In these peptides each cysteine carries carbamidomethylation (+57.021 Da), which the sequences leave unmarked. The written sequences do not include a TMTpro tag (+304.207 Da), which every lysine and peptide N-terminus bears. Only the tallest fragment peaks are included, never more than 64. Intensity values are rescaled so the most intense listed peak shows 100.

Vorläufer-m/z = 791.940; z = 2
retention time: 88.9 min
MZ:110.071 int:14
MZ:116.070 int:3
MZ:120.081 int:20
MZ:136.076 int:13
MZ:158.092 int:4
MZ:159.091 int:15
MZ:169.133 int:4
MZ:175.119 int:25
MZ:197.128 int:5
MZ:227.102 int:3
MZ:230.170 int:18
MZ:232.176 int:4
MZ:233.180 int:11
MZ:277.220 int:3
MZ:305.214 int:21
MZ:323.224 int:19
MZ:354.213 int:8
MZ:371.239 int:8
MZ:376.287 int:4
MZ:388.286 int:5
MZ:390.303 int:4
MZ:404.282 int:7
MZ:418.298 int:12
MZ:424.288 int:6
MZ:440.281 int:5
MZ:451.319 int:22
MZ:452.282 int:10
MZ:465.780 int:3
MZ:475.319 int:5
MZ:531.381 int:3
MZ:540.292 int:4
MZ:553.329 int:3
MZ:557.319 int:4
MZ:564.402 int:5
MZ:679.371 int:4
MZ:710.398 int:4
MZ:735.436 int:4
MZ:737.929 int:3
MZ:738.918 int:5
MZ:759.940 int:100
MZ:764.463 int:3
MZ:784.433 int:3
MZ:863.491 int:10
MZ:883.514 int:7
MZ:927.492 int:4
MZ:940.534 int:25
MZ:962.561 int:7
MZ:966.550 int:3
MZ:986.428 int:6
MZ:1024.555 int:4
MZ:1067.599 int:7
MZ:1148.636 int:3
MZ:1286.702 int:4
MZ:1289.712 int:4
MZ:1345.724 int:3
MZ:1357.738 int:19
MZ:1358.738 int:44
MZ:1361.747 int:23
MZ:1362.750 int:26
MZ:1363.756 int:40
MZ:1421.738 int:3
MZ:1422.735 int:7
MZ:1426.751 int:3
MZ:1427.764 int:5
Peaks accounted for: 175.12: y1; 371.24: y3; 557.32: y4; 883.51: y7; 452.28: b1; 553.33: b2; 927.49: b5; 158.09: y1-NH3; 354.21: y3-NH3; 540.29: y4-NH3; 966.55: y8-CH4SO; 1067.60: y9-CH4SO; 735.44: b4-CH4SO; 863.49: b5-CH4SO; 962.56: b6-CH4SO; 1148.64: b7-CH4SO; 424.29: a1; 759.94: parent-CH4SO 2+; 120.08: imm(F); 159.09: imm(W); 305.21: intact tag
Leading candidate: FTM[Oxidation]VQVWPVR, near certain
Calculated mass: 1581.8662 Da
Matched intensity: 40%
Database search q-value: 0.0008
From protein: V-type proton ATPase catalytic subunit A (ATP6V1A, P38606)
Position in protein: 203-212
Taxon: Homo sapiens
Stretches of unproven order: V4-Q5, P8-V9

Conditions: The sample derives from Homo sapiens. Proteolysis: trypsin. Fragmentation by HCD; spectra measured on Orbitrap Exploris 480.